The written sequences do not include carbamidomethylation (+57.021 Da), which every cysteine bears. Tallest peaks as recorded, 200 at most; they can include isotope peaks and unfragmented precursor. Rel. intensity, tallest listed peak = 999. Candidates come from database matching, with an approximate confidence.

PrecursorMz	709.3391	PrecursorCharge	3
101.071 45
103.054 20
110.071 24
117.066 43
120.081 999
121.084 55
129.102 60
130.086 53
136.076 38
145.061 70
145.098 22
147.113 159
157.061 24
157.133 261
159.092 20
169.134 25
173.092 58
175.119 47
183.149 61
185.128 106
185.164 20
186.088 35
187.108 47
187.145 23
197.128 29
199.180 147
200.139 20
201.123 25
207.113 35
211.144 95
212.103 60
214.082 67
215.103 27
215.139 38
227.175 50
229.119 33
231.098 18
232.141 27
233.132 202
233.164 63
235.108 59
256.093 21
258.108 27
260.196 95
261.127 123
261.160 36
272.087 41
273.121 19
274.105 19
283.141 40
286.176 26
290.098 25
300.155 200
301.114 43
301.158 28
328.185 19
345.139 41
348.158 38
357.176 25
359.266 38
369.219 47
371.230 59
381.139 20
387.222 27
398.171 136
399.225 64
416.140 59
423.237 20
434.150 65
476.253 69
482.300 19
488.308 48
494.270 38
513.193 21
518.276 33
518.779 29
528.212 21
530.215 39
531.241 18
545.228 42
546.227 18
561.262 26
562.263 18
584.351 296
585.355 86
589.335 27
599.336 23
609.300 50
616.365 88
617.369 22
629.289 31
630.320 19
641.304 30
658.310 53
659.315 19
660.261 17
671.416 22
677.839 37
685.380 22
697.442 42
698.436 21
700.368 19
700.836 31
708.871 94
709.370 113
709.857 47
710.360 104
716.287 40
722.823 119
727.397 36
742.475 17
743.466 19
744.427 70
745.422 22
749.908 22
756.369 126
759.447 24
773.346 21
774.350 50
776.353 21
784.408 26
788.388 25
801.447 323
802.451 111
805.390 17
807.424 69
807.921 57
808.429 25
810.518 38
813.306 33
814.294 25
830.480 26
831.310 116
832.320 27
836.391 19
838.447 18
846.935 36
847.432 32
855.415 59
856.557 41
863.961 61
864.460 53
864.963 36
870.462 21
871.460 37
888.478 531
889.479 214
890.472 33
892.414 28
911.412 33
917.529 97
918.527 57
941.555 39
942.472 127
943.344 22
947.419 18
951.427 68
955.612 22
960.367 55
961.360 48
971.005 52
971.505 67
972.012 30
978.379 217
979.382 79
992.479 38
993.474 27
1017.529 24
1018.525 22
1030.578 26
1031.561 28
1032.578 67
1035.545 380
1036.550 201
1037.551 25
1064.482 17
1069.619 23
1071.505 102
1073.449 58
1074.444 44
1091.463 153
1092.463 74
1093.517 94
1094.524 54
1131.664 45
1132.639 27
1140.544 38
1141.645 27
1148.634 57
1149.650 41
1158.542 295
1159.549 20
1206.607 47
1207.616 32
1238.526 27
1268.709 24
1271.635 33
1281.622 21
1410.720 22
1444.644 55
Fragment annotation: y1+ = 147.113; y2+ = 260.196; y3+ = 359.266; y4+ = 488.308; y5+ = 616.365; y6+ = 744.427; y7+ = 801.447; y8+ = 888.478; y9+ = 1035.545; y9++ = 518.276; y10+ = 1148.634; y12+ = 1410.720; y15++ = 846.935; b2+ = 145.061; b5+ = 434.150; b8+ = 716.287; b9+ = 831.310; b10+ = 978.379; b11+ = 1091.463; b12+ = 1238.526; y1-H2O+ = 129.102; y1-NH3+ = 130.086; y5-NH3+ = 599.336; y6-NH3+ = 727.397; y8-H2O+ = 870.462; y8-NH3+ = 871.460; y9-H2O+ = 1017.529; b3-H2O+ = 214.082; b4-H2O+ = 301.114; b5-H2O+ = 416.140; b6-H2O+ = 513.193; b9-H2O+ = 813.306; b10-H2O+ = 960.367; b11-H2O+ = 1073.449; a2+ = 117.066; int. NA = 186.088; int. EV-CO = 201.123; int. FS-CO = 207.113; int. PN = 212.103; int. EV = 229.119; int. FL-CO = 233.164; int. FS = 235.108; int. QE = 258.108; int. FL = 261.160; int. SSD-H2O = 272.087; int. SGQ = 273.121; int. PNA = 283.141; int. SSD = 290.098; int. QEV = 357.176; immonium Q = 101.071; immonium F = 120.081; immonium F 13C = 121.084; y9++ 13C = 518.779; y5+ 13C = 617.369; y7+ 13C = 802.451; b9+ 13C = 832.320; y15++ 13C = 847.432; y8+ 13C = 889.479; b10+ 13C = 979.382; y9-H2O+ 13C = 1018.525; y9+ 13C = 1036.550; y9+ 13C2 = 1037.551; b11-H2O+ 13C = 1074.444; b11+ 13C = 1092.463
Possible identities: {"GSSSDPNADFLFSGQQEVLK": "99%"}
Modified residues: none; Elemental formula: C92H140N24O34; Precursor mass error: -0.4 ppm; Intensity explained: 46%; Backbone bonds with an ion: 14 of 19; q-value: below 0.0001; Precursor neutral mass: 2124.995 Da
Likely co-fragmented peptide: M(ox)LSESVFDAFTR, 2+, precursor 709.83. Ions: y1+ = 175.119; b2+ = 261.127; b3+ = 348.158; y3+ = 423.237; y4+ = 494.270; y5+ = 609.300; y6+ = 756.369; y8+ = 942.472; y9+ = 1071.505; y10+ = 1158.542

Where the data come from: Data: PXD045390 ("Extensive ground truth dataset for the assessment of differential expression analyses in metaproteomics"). Proteins were digested with trypsin. MS/MS on Orbitrap Exploris 480, fragmentation by HCD.